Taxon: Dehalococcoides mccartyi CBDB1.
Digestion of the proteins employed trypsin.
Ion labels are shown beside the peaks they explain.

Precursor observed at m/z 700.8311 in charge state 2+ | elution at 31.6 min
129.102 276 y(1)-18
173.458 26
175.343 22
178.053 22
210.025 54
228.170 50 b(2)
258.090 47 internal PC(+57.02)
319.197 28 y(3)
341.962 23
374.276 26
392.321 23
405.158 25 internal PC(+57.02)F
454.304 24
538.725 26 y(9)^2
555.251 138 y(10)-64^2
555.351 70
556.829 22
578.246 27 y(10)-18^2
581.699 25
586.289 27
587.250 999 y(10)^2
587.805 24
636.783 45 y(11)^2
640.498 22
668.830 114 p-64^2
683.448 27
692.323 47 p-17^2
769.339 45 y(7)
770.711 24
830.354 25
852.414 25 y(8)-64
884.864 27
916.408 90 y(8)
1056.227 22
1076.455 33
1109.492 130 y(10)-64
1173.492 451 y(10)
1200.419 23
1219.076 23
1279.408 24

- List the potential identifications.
  KVPC(+57.02)FTSM(+15.99)DTAK
Match confidence: 99%

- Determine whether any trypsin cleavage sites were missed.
  1 found, after K1.

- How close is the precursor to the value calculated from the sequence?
  m/z calculated: 700.8311. Resulting error: +0.1 ppm.